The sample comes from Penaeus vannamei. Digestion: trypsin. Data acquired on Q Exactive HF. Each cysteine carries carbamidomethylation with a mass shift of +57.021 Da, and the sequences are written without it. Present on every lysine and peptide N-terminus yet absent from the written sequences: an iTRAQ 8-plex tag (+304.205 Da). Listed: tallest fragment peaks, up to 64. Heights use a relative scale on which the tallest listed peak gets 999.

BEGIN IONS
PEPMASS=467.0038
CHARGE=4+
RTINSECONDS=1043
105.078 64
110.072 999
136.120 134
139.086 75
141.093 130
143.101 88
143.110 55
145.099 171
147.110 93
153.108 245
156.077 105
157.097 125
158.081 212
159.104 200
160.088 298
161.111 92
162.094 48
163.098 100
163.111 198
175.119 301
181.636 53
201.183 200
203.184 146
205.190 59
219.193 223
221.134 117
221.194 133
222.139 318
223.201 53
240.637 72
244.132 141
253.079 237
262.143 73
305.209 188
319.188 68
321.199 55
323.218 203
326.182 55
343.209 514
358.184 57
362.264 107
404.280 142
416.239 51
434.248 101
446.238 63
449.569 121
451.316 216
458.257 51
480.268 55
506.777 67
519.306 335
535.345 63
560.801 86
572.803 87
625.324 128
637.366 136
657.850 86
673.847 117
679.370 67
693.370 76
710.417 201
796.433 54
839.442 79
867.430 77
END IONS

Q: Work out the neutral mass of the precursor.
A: Using (m/z − 1.00728) × 4, the mass is 1863.986 Da.

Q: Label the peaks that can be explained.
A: imm(H) = 110.072; y1 = 175.119; y4^2+ = 240.637; y3-17 = 326.182; y3 = 343.209; b1 = 404.280; y13^3+ = 449.569; y4 = 480.268; b2 = 519.306; y11^2+ = 560.801; y12^2+ = 625.324; b10^2+ = 657.850; y13^2+ = 673.847; b11^2+ = 693.370

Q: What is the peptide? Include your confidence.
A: VDPEGRPTASAHPAR, very high

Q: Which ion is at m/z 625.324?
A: The peak at m/z 625.324 is the ion y12^2+, which here means the last 12 residues (EGRPTASAHPAR), charge 2+.

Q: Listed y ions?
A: y1, y3, y4, y11, y12 and y13.